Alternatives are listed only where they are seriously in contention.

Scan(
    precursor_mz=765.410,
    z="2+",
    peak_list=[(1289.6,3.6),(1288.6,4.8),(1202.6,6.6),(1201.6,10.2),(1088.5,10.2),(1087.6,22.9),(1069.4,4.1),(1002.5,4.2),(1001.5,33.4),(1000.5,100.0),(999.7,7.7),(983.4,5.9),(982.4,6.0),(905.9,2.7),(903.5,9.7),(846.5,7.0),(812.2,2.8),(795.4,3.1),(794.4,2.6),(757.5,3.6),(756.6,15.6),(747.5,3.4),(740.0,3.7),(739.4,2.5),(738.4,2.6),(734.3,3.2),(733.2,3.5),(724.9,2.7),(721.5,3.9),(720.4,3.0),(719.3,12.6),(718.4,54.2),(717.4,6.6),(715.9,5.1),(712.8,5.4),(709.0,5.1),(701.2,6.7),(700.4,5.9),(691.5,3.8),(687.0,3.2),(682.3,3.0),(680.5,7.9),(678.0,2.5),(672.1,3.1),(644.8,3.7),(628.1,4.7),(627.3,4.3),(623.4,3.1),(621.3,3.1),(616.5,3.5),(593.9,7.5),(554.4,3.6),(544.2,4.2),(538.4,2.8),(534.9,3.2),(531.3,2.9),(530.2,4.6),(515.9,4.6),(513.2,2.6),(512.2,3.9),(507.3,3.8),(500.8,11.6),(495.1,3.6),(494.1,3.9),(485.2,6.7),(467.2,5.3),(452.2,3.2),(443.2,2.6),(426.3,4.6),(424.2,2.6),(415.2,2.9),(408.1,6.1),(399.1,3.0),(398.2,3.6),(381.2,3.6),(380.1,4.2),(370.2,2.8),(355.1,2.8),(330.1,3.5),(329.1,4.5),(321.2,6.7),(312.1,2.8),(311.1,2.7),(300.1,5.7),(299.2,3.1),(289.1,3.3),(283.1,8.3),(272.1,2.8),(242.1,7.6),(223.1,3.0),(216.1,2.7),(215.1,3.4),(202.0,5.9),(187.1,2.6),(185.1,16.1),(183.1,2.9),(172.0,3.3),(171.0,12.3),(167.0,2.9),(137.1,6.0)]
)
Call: LGASNSPGQPNSVK(+8.01)R(+10.01)
Posterior probability: 0.99
Modified residues: a heavy SILAC label on K14 and a heavy SILAC label on R15; Bonds covered: 12 of 14; Species: Homo sapiens; Order taken from the database: L1-G2, S12-V13
Explained peaks: y1 185.1, y2 321.2, y4 507.3, y5 621.3, y6 718.4, y7 846.5, y8 903.5, y9 1000.5, y9^2+ 500.8, y10 1087.6, y11 1201.6, y12 1288.6, b2 171.0, b3 242.1, b4 329.1, b5 443.2, b6 530.2, b7 627.3, y1-H2O 167.0, y6-H2O 700.4, b4-H2O 311.1, b6-H2O 512.2, b9-H2O 794.4, b9-NH3 795.4, a5 415.2, parent-H2O^2+ 756.6, y6 13C 719.3, y9 13C 1001.5, y10 13C 1088.5, y11 13C 1202.6, y12 13C 1289.6

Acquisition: organism=Homo sapiens. The experiment used Orbitrap Fusion as its mass spectrometer. Expect fragment mass errors of up to 0.5 m/z.